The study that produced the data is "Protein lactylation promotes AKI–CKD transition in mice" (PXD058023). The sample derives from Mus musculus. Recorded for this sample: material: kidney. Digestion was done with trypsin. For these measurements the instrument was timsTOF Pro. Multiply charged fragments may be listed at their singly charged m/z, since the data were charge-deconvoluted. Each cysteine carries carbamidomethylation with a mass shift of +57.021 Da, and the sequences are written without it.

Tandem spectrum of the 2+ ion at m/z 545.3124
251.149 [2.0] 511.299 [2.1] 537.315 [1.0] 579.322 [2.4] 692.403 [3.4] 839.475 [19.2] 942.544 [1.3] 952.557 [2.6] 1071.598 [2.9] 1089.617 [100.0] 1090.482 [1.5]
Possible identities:
  HLFLAYLGR (0.99)
Modified residues: none
Formula: C53H80N14O11
Matched intensity: 95%
Bonds covered: 4 of 8
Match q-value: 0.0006
Source protein: Transcription termination factor 3, mitochondrial (Mterf3, Q8R3J4)
Position in protein: 361-369
Organism: Mus musculus
Observed mass: 1088.610 Da
Order taken from the database: A5-R9
Peak identities: 251.149 = b2; 511.299 = b4; 579.322 = y5; 692.403 = y6; 839.475 = y7; 952.557 = y8; 1089.617 = parent